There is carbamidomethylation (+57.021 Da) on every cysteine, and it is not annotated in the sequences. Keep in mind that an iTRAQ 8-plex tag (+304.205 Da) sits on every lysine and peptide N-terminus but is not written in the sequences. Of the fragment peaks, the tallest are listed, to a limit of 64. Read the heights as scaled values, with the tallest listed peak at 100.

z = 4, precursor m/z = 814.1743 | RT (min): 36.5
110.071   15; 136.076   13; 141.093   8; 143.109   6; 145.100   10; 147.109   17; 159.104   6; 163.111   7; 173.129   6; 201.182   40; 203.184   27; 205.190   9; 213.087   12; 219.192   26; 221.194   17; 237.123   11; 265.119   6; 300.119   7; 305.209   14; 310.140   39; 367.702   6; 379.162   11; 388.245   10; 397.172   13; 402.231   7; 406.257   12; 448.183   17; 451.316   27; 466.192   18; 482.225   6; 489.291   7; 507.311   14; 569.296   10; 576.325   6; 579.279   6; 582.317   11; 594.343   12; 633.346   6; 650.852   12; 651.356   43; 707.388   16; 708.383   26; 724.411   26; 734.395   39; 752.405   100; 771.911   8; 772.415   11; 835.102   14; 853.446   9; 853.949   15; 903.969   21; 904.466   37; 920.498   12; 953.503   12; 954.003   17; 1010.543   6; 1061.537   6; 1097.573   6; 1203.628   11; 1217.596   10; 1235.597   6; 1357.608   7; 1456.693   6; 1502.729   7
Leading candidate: TTSGTPPDSSLVTYELHSRPEQDK
Chance of being right: 0.99
Chemical formula: C126[13C]14H225N37[15N]2O49
Monoisotopic mass: 3252.6724 Da
Error: -1.3 ppm
Share of listed intensity explained: 65%
Protein match: Dynactin subunit 2 (DCTN2, A0A8C2S4S2)
Measured neutral mass: 3252.668 Da
Annotated peaks: {"y1 +K": 451.32, "y5": 920.50, "y7 2+ +SR": 582.32, "y8 2+ +H": 650.85, "y9 2+ +L": 707.39, "y10 2+ +E": 771.91, "y11 2+ +Y": 853.45, "y11 3+": 569.30, "y12 2+ +T": 903.97, "y13 2+ +V": 953.50, "b1 +T": 406.26, "b2 +T": 507.31, "b3 +S": 594.34, "b4 +G": 651.36, "b5 +T": 752.41, "b8 +PPD": 1061.54, "b10 +SS": 1235.60, "b2-H2O": 489.29, "b3-H2O": 576.33, "b4-H2O": 633.35, "b5-H2O": 734.40, "b10-H2O": 1217.60, "a5": 724.41, "int(PD)": 213.09, "int(TY-CO)": 237.12, "int(TY)": 265.12, "int(PDS)": 300.12, "int(PPD)": 310.14, "int(PPDS)": 397.17, "imm H": 110.07, "imm Y": 136.08, "tag ion": 305.21, "y10 2+ 13C": 772.42, "y11 2+ 13C": 853.95, "y12 2+ 13C": 904.47, "y13 2+ 13C": 954.00}

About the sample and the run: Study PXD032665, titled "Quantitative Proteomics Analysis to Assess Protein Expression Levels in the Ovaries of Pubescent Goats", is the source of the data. The sample under study is from Capra hircus. Sample conditions: strain: Anhui white goat; material: ovary; itraq mix: prepubertal and pubertal ovaries. Digestion protease: trypsin. What were the spectra measured on? Q Exactive HF.